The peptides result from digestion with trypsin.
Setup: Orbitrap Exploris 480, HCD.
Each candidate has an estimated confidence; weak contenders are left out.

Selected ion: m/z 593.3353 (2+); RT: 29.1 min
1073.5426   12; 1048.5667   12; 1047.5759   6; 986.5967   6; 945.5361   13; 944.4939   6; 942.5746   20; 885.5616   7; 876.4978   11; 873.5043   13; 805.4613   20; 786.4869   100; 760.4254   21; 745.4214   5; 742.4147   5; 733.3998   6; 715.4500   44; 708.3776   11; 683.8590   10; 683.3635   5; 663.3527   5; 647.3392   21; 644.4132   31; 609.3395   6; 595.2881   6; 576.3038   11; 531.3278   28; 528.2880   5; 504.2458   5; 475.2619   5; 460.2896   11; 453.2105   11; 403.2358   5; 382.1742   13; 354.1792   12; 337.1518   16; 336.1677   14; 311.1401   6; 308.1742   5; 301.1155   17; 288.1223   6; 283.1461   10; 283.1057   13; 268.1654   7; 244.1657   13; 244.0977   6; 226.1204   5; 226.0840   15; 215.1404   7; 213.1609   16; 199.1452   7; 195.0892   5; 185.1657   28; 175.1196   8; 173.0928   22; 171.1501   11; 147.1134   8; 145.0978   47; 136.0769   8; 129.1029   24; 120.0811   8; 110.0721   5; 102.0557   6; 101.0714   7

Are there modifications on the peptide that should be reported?
None to report.

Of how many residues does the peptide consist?
Residue count: 12.

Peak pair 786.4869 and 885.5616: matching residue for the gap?
It works out to 99.0747, which fits valine (V) (residue mass 99.0684).

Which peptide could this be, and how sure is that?
  ENGVAALATAIR - firm

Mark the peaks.
102.0557 -> a1 | 175.1196 -> y1 | 226.0840 -> b2-H2O | 283.1057 -> b3-H2O | 301.1155 -> b3 | 382.1742 -> b4-H2O | 453.2105 -> b5-H2O | 460.2896 -> y4 | 531.3278 -> y5 | 644.4132 -> y6 | 708.3776 -> b8-H2O | 715.4500 -> y7 | 786.4869 -> y8 | 885.5616 -> y9 | 942.5746 -> y10
Further peaks fit a co-eluting peptide: TATGEIGHLPYDKLIIATGSSPK, 4+, precursor 593.08. Ions: 147.1134 -> y1 | 173.0928 -> b2 | 244.1657 -> y2 | 576.3038 -> y6 | 647.3392 -> y7 | 760.4254 -> y8 | 873.5043 -> y9 | 986.5967 -> y10